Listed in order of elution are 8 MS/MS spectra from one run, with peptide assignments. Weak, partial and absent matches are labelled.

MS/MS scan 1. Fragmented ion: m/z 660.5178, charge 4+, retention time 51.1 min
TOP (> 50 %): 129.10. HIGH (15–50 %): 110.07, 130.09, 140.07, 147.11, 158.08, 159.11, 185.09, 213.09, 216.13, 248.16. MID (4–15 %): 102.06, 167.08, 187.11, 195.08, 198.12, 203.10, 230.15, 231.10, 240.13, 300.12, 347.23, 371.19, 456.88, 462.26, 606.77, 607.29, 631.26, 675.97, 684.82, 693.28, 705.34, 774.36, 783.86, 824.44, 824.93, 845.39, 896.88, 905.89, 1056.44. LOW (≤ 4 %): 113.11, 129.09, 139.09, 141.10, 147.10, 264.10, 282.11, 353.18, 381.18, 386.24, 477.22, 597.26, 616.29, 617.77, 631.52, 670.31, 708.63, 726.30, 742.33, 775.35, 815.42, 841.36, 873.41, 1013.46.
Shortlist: {"ETSVS(ph)KEDTDHEEKAS(ph)NEDVTK as its M+1 isotope": 0.45, "ETS(ph)VSKEDTDHEEKAS(ph)NEDVTK as its M+1 isotope": 0.40, "ETSVSKEDT(ph)DHEEKAS(ph)NEDVTK as its M+1 isotope": 0.10}
Positional isomers that this scan does not fully resolve.
Observed mass: 2638.042 Da (M+1 peak)
Fragment annotation for the first candidate: 129.10 is y1-H2O, 147.11 is y1, 130.09 is y1-NH3, 248.16 is y2, 110.07 is imm H, 213.09 is b2-H2O, 347.23 is y3, 203.10 is a2, 300.12 is b3-H2O, 102.06 is a1, 230.15 is y2-H2O, 845.39 is y8-H3PO4, 462.26 is y4, 231.10 is b2, 774.36 is y7-H3PO4, 684.82 is y12-H3PO4^2+, 705.34 is y6, 616.29 is y11-H3PO4^2+, 742.33 is y13-H3PO4^2+

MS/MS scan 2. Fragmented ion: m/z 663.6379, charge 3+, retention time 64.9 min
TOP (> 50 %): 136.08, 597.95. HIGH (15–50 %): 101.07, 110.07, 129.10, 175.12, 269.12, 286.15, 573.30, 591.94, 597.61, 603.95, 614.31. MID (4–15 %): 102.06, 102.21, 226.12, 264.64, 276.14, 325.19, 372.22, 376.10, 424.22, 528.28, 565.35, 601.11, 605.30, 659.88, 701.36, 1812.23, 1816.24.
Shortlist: {"M(ox)KTPVQYSQQQNS(ph)PQK as its M+1 isotope": 0.60, "M(ox)KT(ph)PVQYSQQQNSPQK as its M+1 isotope": 0.15, "M(ox)KTPVQYS(ph)QQQNSPQK as its M+1 isotope": 0.10, "other": 0.15}
Positional isomers that this scan does not fully resolve.
Observed mass: 1987.892 Da (M+1 peak)
Fragment annotation for the first candidate: 136.08 is imm Y, 101.07 is imm Q, 129.10 is y1-H2O, 573.30 is b5, 372.22 is y3, 276.14 is b2, 701.36 is b6

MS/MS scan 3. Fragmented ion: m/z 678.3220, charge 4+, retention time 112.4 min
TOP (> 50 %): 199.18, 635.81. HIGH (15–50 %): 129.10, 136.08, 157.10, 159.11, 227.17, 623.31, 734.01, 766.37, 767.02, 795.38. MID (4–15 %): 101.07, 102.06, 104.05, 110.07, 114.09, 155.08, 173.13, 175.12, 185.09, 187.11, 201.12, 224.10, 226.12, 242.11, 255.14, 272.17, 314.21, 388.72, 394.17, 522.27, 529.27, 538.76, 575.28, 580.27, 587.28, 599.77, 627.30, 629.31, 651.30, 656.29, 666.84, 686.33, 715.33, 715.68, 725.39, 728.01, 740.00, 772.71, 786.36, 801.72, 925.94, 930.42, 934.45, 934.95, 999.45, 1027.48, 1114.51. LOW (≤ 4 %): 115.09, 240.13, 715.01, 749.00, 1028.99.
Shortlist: {"IISPGSSTPSSTRS(ph)PPPGRDESYPR as its M+2 isotope": 0.55, "IISPGSSTPS(ph)STRSPPPGRDESYPR as its M+2 isotope": 0.10, "IISPGSSTPSS(ph)TRSPPPGRDESYPR as its M+2 isotope": 0.05, "IISPGSST(ph)PSSTRSPPPGRDESYPR as its M+2 isotope": 0.05, "other": 0.25}
Positional isomers that this scan does not fully resolve.
Observed mass: 2709.259 Da (M+2 peak)
Fragment annotation for the first candidate: 635.81 is y11^2+, 199.18 is a2, 136.08 is imm Y, 227.17 is b2, 157.10 is int(SP-CO), 175.12 is y1, 272.17 is y2, 242.11 is int(SPG), 155.08 is int(PG), 587.28 is y10^2+, 522.27 is y4, 934.95 is y17-H3PO4^2+ isotope, 201.12 is int(IS), 627.30 is y11-NH3^2+, 314.21 is b3, 224.10 is int(SPG-H2O), 255.14 is y2-NH3, 185.09 is int(SP), 102.06 is imm E, 173.13 is int(IS-CO), 651.30 is y5, 538.76 is y9^2+, 934.45 is y17-H3PO4^2+, 529.27 is int(PSSTR)

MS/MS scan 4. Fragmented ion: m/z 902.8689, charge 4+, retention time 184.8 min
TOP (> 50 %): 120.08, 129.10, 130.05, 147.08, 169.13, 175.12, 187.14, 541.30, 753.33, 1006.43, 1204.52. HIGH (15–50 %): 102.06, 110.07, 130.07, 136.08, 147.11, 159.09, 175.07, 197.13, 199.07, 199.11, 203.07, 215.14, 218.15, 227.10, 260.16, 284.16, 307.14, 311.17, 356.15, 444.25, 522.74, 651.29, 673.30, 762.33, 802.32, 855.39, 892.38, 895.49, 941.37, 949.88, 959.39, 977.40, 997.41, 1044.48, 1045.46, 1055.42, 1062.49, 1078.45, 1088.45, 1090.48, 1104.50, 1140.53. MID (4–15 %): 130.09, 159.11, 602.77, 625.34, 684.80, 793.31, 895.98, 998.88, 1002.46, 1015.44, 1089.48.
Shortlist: {"DSFDDRGPSLNPVLDYDHGSRS(ph)QES(ph)GYYDR as its M+1 isotope": 0.25, "DSFDDRGPSLNPVLDYDHGS(ph)RSQES(ph)GYYDR as its M+1 isotope": 0.25, "DSFDDRGPSLNPVLDY(ph)DHGSRSQES(ph)GYYDR as its M+1 isotope": 0.15, "DSFDDRGPSLNPVLDYDHGS(ph)RS(ph)QESGYYDR as its M+1 isotope": 0.10, "other": 0.25}
Positional isomers that this scan does not fully resolve.
Observed mass: 3607.446 Da (M+1 peak)
Fragment annotation for the first candidate: 175.12 is y1, 1204.52 is b11, 120.08 is imm F, 110.07 is imm H, 802.32 is y13-H3PO4^2+, 1090.48 is b10, 977.40 is b9, 941.37 is y15-H3PO4^2+, 959.39 is b9-H2O, 136.08 is imm Y, 673.30 is y5, 1062.49 is a10, 102.06 is imm E, 175.07 is a2, 311.17 is int(NPV), 1055.42 is y17-H3PO4^2+, 651.29 is b12^2+, 203.07 is b2, 998.88 is y16-H3PO4^2+, 602.77 is b11^2+, 793.31 is b7

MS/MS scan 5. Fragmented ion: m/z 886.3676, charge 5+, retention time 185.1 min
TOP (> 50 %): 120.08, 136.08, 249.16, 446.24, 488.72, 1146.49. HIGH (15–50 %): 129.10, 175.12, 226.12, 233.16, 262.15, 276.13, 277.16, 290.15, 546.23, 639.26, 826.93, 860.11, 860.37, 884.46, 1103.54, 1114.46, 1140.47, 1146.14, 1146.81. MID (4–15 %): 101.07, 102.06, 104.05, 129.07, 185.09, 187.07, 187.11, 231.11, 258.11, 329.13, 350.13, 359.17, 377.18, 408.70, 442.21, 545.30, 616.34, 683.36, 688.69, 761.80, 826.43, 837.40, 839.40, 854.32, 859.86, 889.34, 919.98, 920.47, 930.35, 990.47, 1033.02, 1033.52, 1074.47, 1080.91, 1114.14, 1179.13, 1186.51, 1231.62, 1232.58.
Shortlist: {"LYEGAFLPS(ph)SQWPRPKPDGEDTS(ph)GEEDADDC(cam)PGDRESR as its M+2 isotope": 0.30, "LYEGAFLPSS(ph)QWPRPKPDGEDTS(ph)GEEDADDC(cam)PGDRESR as its M+2 isotope": 0.20, "LYEGAFLPS(ph)S(ph)QWPRPKPDGEDTSGEEDADDC(cam)PGDRESR as its M+2 isotope": 0.15, "LYEGAFLPS(ph)SQWPRPKPDGEDT(ph)SGEEDADDC(cam)PGDRESR as its M+2 isotope": 0.10, "other": 0.25}
Positional isomers that this scan does not fully resolve.
Observed mass: 4426.802 Da (M+2 peak)
Fragment annotation for the first candidate: 120.08 is imm F, 136.08 is imm Y, 249.16 is a2, 488.72 is y8^2+, 175.12 is y1, 639.26 is y11^2+, 546.23 is y9^2+, 277.16 is b2, 276.13 is int(GAF), 262.15 is y2, 258.11 is int(EGA), 920.47 is b16-H3PO4^2+, 408.70 is y7^2+, 102.06 is imm E, 350.13 is int(YEG), 101.07 is imm Q, 854.32 is y15^2+

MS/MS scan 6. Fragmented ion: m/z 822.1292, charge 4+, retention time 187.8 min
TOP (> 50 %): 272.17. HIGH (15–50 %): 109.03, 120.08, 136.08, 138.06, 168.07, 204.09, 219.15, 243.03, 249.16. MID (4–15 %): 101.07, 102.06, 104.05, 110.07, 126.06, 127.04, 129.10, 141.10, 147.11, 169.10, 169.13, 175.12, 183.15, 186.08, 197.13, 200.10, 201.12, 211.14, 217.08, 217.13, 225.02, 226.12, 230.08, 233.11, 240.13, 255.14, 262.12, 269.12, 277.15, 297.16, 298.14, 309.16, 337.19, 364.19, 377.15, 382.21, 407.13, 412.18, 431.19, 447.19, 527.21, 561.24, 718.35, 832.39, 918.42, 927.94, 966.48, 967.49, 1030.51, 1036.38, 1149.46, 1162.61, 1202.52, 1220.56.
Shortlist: {"GSLSTTSHFSSQPQT(ph)PIQGTSELNPFSDPR as its M+2 isotope": 0.30, "GSLSTTSHFSSQPQTPIQGTS(ph)ELNPFSDPR as its M+2 isotope": 0.15, "GSLSTTSHFSSQPQTPIQGT(ph)SELNPFSDPR as its M+2 isotope": 0.05, "other": 0.50}
Positional isomers that this scan does not fully resolve.
Observed mass: 3284.488 Da (M+2 peak)
Fragment annotation for the first candidate: 272.17 is y2, 120.08 is imm F, 175.12 is y1, 718.35 is y6, 447.19 is int(PFSD), 102.06 is imm E, 1220.56 is b12, 832.39 is y7, 101.07 is imm Q, 255.14 is y2-NH3, 110.07 is imm H, 918.42 is b9, 240.13 is b3-H2O, 407.13 is int(PQT(ph))

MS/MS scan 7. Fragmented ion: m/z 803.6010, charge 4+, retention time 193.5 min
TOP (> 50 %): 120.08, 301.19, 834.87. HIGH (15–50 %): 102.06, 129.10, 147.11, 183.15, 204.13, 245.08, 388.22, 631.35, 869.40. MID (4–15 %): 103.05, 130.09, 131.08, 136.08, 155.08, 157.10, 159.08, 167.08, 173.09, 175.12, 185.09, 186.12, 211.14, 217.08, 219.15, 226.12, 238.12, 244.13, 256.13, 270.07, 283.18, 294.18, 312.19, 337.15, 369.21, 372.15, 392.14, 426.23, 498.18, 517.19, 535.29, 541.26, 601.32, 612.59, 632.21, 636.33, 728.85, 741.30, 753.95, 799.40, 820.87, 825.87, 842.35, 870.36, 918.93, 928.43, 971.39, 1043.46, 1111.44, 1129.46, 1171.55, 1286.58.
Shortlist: {"ASPITNDGEDEFVPS(ph)DGLDKDEYTFSPGK as its M+1 isotope": 0.99}
Modified residues: phosphorylation on S15
Elemental formula: C136H201N32O56P
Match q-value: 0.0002
Observed mass: 3210.375 Da (M+1 peak)
Fragment annotation: 120.08 is imm F, 301.19 is y3, 129.10 is y1-H2O, 388.22 is y4, 183.15 is int(PI-CO), 869.40 is y16-H3PO4^2+, 204.13 is y2, 245.08 is int(ED), 147.11 is y1, 102.06 is imm E, 136.08 is imm Y, 1043.46 is y9, 238.12 is b3-H2O, 636.33 is y6, 820.87 is y15-H3PO4^2+, 541.26 is int(PITND), 728.85 is y13^2+, 799.40 is y7, 211.14 is int(PI), 283.18 is y3-H2O, 535.29 is y5, 130.09 is y1-NH3, 312.19 is int(PIT), 928.43 is y8, 612.59 is y16^3+, 256.13 is b3, 918.93 is y17-H3PO4^2+, 244.13 is int(DK), 1171.55 is y10, 392.14 is int(DEF), 159.08 is b2, 185.09 is int(SP), 155.08 is int(PG), 186.12 is y2-H2O, 167.08 is int(SP-H2O), 426.23 is int(PITN), 217.08 is int(ED-CO), 131.08 is a2, 1286.58 is y11, 369.21 is b4, 294.18 is int(PIT-H2O), 1111.44 is b11-H2O, 1129.46 is b11, 157.10 is int(SP-CO)

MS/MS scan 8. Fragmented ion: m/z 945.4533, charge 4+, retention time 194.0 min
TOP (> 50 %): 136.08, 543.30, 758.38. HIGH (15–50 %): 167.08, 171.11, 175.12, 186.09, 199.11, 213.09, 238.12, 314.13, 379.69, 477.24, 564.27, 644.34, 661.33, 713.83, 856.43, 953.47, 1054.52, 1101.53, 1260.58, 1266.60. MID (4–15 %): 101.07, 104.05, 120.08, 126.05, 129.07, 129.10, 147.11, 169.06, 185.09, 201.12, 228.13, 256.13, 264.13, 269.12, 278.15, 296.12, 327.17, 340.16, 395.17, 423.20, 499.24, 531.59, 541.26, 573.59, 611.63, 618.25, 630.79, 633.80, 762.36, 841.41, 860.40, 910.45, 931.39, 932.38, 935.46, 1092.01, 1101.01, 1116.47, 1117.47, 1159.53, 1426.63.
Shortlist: {"TPPEPRPSPEGDPS(ph)PPPPPMSALVPDTPPDTPPAMK as its M+2 isotope": 0.85, "other": 0.15}
Modified residues: phosphorylation on S14
Elemental formula: C164H255N40O56PS2
Observed mass: 3777.784 Da (M+2 peak)
Fragment annotation: 758.38 is b7-NH3, 543.30 is y5, 953.47 is y9, 213.09 is int(DP), 1266.60 is y12, 477.24 is y9^2+, 661.33 is b6-NH3, 314.13 is int(SPE), 1260.58 is b12, 644.34 is y6, 379.69 is b7-NH3^2+, 856.43 is y8, 564.27 is b11-H2O^2+, 713.83 is b14-H3PO4^2+, 171.11 is a2, 167.08 is int(PS-H2O), 199.11 is b2, 1054.52 is y10, 129.10 is y1-H2O, 423.20 is int(PPPM), 147.11 is y1, 762.36 is b15-H3PO4^2+, 185.09 is int(PS), 630.79 is b12^2+, 278.15 is y2, 633.80 is y12^2+, 296.12 is int(SPE-H2O), 935.46 is y9-H2O, 104.05 is imm M

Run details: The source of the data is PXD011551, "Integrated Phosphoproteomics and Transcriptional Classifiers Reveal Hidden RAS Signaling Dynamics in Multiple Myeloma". The material is from Homo sapiens. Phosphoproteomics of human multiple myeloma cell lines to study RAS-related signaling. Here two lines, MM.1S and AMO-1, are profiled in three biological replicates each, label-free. Sample conditions: health: multiple myeloma; strain: MM.1S; extract: phosphopeptide enrichment (Fe3+-IMAC). Proteins were cut into peptides with trypsin. Spectra were recorded on Q Exactive Plus using HCD fragmentation.